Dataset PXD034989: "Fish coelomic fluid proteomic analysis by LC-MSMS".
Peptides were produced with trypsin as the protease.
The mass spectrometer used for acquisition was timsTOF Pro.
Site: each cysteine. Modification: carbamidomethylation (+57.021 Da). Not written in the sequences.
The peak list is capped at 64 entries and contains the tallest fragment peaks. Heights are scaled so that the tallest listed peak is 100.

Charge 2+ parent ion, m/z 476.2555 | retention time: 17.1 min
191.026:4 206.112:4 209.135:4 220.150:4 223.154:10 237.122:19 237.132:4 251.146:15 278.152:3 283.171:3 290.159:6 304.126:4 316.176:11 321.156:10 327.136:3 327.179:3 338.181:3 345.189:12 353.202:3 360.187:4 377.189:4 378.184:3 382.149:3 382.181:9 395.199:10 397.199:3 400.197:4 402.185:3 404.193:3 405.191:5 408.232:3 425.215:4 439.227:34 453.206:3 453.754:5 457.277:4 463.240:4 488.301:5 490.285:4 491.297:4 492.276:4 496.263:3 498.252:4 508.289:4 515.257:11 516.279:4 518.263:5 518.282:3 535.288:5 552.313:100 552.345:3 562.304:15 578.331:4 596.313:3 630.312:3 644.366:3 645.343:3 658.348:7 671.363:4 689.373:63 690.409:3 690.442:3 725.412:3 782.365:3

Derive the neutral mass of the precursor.
Neutral mass: 950.496 Da; formula: (m/z − 1.00728) × 2.

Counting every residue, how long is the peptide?
It has 7 residues.

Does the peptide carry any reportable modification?
No modification to report.

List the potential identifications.
YVHLTYR, 0.90

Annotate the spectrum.
- int. VH, 237.132
- y2-NH3, 321.156
- y2, 338.181
- y5^2, 345.189
- b3, 400.197
- y3, 439.227
- int. HLTY, 515.257
- y4-NH3, 535.288
- y4, 552.313
- b5-H2O, 596.313
- y5-H2O, 671.363
- y5, 689.373